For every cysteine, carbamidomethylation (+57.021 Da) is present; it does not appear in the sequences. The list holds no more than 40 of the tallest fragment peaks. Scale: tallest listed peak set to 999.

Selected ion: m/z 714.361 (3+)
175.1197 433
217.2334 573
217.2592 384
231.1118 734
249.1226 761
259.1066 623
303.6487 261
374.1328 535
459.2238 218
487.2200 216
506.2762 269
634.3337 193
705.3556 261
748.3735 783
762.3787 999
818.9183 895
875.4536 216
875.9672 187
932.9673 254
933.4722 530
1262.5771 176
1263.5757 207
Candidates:
  EFDLLNALVENINQVMTR, carrying a sodium ion in place of a proton (+21.982 Da) at an undetermined site (confidence 0.90)
Peaks accounted for:
- y1, 175.12
- y4, 506.28
- y5, 634.33
- y6, 748.37
- y12(2+), 705.36
- y13(2+), 762.38
- y14(2+), 818.92
- y15(2+), 875.45
- y16(2+), 932.97
- b2-H2O, 259.11
- b3-H2O, 374.13
- b4-H2O, 487.22
- b11-H2O, 1262.58
- b11-NH3, 1263.58
- a2, 249.12
- y16(2+) 13C, 933.47

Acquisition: The biological source of the sample is Streptococcus mutans serotype C. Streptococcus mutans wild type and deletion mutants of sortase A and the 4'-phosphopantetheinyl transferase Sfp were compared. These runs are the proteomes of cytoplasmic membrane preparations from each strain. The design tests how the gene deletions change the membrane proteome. Sample conditions: material: cytoplasmic membrane; medium: Terleckyj defined medium; genotype: sfp deletion. Digestion: trypsin. Instrument for these spectra: Q Exactive HF.